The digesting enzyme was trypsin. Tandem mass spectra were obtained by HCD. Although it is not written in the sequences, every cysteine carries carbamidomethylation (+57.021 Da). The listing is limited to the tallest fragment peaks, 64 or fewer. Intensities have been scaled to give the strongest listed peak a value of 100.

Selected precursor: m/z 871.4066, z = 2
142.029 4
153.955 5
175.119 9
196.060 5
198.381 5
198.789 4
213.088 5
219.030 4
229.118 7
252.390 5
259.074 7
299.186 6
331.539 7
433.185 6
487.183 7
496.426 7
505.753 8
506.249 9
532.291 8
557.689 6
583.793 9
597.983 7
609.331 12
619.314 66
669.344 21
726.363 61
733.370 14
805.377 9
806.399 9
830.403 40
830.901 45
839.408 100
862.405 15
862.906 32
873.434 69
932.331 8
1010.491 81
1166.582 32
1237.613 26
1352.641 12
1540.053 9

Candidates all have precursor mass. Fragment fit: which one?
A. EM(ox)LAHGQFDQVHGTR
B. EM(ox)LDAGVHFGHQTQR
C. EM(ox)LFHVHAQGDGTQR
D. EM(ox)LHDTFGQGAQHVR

Answer: B

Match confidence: 99%
Fragment ions: y1 = 175.119 | b2-CH4SO = 213.088 | internal LD = 229.118 | b2-H2O = 259.074 | b4-H2O = 487.183 | y8^2 = 505.753 | y4 = 532.291 | y10^2 = 583.793 | y11^2 = 619.314 | y5 = 669.344 | y6 = 726.363 | y13^2 = 733.370 | precursor-CH4SO^2 = 839.408 | precursor-H2O^2 = 862.405 | y7 = 873.434 | y8 = 1010.491 | y10 = 1166.582 | y11 = 1237.613 | y12 = 1352.641